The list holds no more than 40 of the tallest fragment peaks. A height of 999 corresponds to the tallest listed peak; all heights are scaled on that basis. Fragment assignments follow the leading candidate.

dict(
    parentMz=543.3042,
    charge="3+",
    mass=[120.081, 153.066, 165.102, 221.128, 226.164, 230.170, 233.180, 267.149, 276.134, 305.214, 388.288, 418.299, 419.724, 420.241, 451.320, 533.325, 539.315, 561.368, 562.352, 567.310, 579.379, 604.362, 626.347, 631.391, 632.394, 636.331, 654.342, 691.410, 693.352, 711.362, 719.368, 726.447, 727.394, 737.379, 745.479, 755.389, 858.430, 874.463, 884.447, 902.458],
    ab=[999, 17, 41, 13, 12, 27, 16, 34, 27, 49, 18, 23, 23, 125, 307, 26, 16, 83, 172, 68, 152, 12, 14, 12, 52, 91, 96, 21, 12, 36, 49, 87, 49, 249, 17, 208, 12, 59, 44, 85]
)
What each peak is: 451.320 [y(1)]; 226.164 [y(1)(2+)]; 579.379 [y(2)]; 726.447 [y(3)]; 420.241 [b(1)]; 567.310 [b(2)]; 654.342 [b(3)]; 755.389 [b(4)]; 902.458 [b(5)]; 561.368 [y(2)-H2O]; 562.352 [y(2)-NH3]; 636.331 [b(3)-H2O]; 737.379 [b(4)-H2O]; 884.447 [b(5)-H2O]; 539.315 [a(2)]; 626.347 [a(3)]; 727.394 [a(4)]; 874.463 [a(5)]; 276.134 [internal-FQ]; 120.081 [immonium F]; 305.214 [tag ion]
Peptide candidates:
* (+304.21)-DFSTFFQK(+304.21) (high, 99%)
Modified residues: a TMTpro tag on the N-terminus and a TMTpro tag on K8 | Molecular formula: C65[13C]14H116N12[15N]4O20 | Calculated monoisotopic mass: 1626.8903 Da | Share of listed intensity explained: 87% | Bond coverage: 7 of 7 | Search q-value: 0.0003 | Protein: Mitochondrial proton/calcium exchanger protein-like (LOC103055850, A0A9F5MYE3) | Organism: Python bivittatus | Precursor neutral mass: 1626.891 Da | Order not fixed by the main ion series: none

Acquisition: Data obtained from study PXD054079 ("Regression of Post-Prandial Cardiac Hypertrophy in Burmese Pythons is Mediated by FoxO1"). Organism: Python bivittatus. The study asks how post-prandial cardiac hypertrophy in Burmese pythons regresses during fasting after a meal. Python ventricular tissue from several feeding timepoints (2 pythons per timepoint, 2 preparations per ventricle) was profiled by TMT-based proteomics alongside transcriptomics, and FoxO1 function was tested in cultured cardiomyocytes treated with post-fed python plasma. Conditions of this sample: material: heart ventricle tissue; mixed: pooled feeding timepoints (TMT multiplex). Peptides were produced with trypsin as the protease. The instrument in this experiment was Q Exactive HF-X. Peaks come from MaxQuant's processed lists, in which most multiply charged fragments are given as 1+.